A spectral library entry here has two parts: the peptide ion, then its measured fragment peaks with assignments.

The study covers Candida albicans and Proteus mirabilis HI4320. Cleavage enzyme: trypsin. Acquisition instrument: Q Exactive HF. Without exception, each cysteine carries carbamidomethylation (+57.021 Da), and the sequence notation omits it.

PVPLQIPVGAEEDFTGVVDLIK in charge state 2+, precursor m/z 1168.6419
> 339.202 (100%) <int PLQ>
> 452.286 (21%) <int PLQI>
> 1688.877 (18%) <y16>
> 183.149 (17%)
> 211.144 (17%)
> 197.128 (16%) <b2>
> 535.323 (15%) <b5>
> 169.133 (15%) <a2>
> 424.292 (12%)
> 648.407 (9%) <b6>
> 294.181 (7%) <b3>
> 242.150 (7%)
> 698.298 (7%)
> 407.266 (6%) <b4>
> 228.169 (6%)
> 120.081 (6%) <imm. F>
> 991.590 (5%) <y9>
> 214.155 (5%)
> 587.378 (5%) <y5>
> 454.229 (5%) <int PVGAE>
> 844.514 (5%)
> 260.196 (5%) <y2>
> 311.207 (4%)
> 325.186 (4%) <int PVGA>
> 743.465 (4%) <y7>
> 488.307 (4%) <y4>
> 129.102 (4%) <y1-H2O>
> 147.113 (4%) <y1>
> 1492.742 (4%)
> 1316.579 (4%)
> 1102.507 (4%)
> 583.272 (4%) <int PVGAEE>
> 507.332 (4%) <a5>
> 373.280 (3%) <y3>
> 436.255 (3%)
> 258.091 (3%)
> 175.119 (3%)
> 254.150 (3%) <int PVG>
> 620.415 (3%) <a6>
> 549.339 (3%) <int PLQIP>
> 136.076 (3%)
> 438.269 (3%) <int VPLQ>
> 130.087 (3%) <y1-NH3>
> 272.167 (3%)
> 928.406 (2%)
> 518.295 (2%) <b5-NH3>
> 1671.842 (2%) <y16-NH3>
> 314.168 (2%) <int VVD>
> 1201.561 (2%)
> 383.232 (2%)
> 1003.443 (2%)
> 1235.641 (2%) <y11>
> 321.193 (2%)
> 201.123 (2%)
> 946.418 (2%)
> 435.258 (2%)
> 554.293 (2%)
> 379.269 (2%) <a4>
> 357.160 (2%)
> 322.178 (2%)
> 312.154 (2%)
> 845.361 (2%)
> 1430.690 (2%)
> 185.128 (2%)
Confidence: 0.99